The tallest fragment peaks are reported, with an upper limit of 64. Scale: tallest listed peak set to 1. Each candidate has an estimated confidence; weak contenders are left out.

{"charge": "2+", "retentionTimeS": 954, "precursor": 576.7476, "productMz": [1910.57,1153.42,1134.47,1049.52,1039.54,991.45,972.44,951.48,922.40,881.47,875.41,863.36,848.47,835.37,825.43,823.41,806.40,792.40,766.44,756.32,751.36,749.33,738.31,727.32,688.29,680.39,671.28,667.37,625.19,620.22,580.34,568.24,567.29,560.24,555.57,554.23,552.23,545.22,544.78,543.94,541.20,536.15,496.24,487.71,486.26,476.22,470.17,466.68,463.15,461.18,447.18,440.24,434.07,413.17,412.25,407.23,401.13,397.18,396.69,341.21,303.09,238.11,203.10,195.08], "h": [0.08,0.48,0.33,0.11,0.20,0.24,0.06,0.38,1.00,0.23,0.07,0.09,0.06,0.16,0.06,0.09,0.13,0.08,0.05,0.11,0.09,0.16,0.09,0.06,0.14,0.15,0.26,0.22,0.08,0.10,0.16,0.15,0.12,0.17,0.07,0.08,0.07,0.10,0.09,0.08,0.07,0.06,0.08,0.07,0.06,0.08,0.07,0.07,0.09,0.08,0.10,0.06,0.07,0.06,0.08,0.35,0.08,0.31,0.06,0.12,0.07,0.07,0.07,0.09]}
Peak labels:
y4: 397.18
y5 +Y: 560.24
y6 +Q: 688.29
y7 +F: 835.37
y8 +S: 922.40
b6: 756.32
y6-NH3: 671.28
b4-H2O: 447.18
b6-H2O: 738.31
a2: 203.10
precursor-NH3²⁺: 568.24
Candidates:
* TESFQYPSGH, probability 0.99
Elemental formula: C51H69N13O18; Monoisotopic mass: 1151.4884 Da; Mass error: -6.7 ppm; Intensity explained: 29%; Cleavages seen: 5 of 9; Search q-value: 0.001; Protein match: CRAL-TRIO domain-containing protein (PDIGIT_LOCUS12020, A0A9W4XNW9); Residues: 8-17; Taxon: Periconia digitata; Cleavage: one end was not made by the enzyme

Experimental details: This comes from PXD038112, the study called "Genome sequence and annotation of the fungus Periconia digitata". The sample originates from Periconia digitata. Conditions of this sample: strain: Y3 (CNCM I-4278); material: mycelium. The protease here was trypsin. Spectra from timsTOF Pro.